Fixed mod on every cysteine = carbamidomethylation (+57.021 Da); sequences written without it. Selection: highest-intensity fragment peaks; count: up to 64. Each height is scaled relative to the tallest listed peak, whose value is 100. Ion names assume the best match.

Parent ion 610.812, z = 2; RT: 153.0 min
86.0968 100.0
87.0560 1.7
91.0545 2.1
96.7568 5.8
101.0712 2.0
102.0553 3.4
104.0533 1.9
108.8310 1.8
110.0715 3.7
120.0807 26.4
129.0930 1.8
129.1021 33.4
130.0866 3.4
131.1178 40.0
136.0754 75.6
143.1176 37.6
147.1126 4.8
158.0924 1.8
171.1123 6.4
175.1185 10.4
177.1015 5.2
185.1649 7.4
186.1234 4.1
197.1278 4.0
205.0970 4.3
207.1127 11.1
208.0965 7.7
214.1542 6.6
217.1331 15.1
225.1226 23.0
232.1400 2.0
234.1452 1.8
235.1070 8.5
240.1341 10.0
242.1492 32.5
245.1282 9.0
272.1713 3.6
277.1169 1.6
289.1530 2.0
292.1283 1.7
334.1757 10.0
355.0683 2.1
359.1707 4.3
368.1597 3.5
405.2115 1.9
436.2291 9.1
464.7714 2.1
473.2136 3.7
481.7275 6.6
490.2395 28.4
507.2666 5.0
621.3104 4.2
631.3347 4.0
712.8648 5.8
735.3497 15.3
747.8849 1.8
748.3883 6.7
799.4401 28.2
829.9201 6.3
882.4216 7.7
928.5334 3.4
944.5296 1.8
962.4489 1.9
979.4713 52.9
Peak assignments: 86.0968 is immonium L/I; 87.0560 is immonium N; 101.0712 is immonium Q; 120.0807 is immonium F; 158.0924 is y1-17; 175.1185 is y1; 177.1015 is internal GF-28; 205.0970 is internal GF; 214.1542 is a2; 217.1331 is internal PF-28; 225.1226 is b2-17; 232.1400 is y2; 242.1492 is b2; 245.1282 is internal PF; 359.1707 is internal PFN; 436.2291 is y4; 473.2136 is internal PFNN; 481.7275 is y9-17(2+); 490.2395 is y9(2+); 507.2666 is y5; 621.3104 is y6; 735.3497 is y7; 882.4216 is y8; 962.4489 is y9-17; 979.4713 is y9
Call: LQPFNNAGFGR (0.99)
Theoretical neutral mass: 1219.6098 Da; Explained intensity: 51%; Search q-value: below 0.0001; From protein: Uncharacterized protein (TRIADDRAFT_62006, B3SCK6); Residues the ladder does not order: L1-Q2, G8-F9

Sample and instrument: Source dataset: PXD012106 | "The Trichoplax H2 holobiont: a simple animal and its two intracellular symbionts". Sample organism: Trichoplax sp. H2. Digestion was done with trypsin. Fragmentation by HCD; spectra measured on Q Exactive.